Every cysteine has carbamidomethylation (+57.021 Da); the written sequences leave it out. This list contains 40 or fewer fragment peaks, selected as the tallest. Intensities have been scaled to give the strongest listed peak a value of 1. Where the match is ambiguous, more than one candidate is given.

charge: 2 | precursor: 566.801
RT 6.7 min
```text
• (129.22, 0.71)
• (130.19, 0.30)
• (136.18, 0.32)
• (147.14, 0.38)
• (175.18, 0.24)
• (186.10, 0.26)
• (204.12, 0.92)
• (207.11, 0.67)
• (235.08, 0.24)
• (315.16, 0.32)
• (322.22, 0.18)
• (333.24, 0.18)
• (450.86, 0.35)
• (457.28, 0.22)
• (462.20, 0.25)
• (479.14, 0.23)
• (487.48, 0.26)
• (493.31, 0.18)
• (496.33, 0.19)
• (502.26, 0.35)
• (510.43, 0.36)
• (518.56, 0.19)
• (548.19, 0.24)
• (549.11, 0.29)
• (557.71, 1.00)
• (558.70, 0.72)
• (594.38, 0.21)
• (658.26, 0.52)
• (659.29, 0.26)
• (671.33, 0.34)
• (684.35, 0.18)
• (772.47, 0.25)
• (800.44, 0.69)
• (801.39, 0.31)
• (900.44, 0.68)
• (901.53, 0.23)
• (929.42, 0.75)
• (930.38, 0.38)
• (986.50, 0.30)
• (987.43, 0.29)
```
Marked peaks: 147.14 [y1 +K] | 204.12 [y2 +G] | 333.24 [y3 +E] | 462.20 [y4 +E] | 457.28 [b4] | 671.33 [b6 +TL] | 800.44 [b7 +E] | 929.42 [b8 +E] | 986.50 [b9 +G] | 186.10 [y2-18] | 315.16 [a3] | 772.47 [a7 or y7-18] | 557.71 [parent-18^2+] | 801.39 [b7 M+1] | 930.38 [b8 M+1]
Best hit: SRVNTLEEGK
Assignment confidence: high
Elemental formula: C46H81N15O18
Calculated mass: 1131.5884 Da
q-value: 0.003
From protein: Neuronal pentraxin-1 (NPTX1, Q15818)
Species: Homo sapiens
Precursor neutral mass: 1131.587 Da
Cleavage: one end was not made by the enzyme
Order not fixed by the main ion series: S1-N4, T5-L6

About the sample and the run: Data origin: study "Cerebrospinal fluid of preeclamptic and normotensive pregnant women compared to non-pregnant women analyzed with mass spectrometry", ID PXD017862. Sample from Homo sapiens. Experimental condition: material: cerebrospinal fluid; clinical group: non-pregnant. The digest was prepared with trypsin. Fragmentation: HCD; instrument: Orbitrap Fusion Lumos. Expect fragment mass errors of up to 0.5 m/z.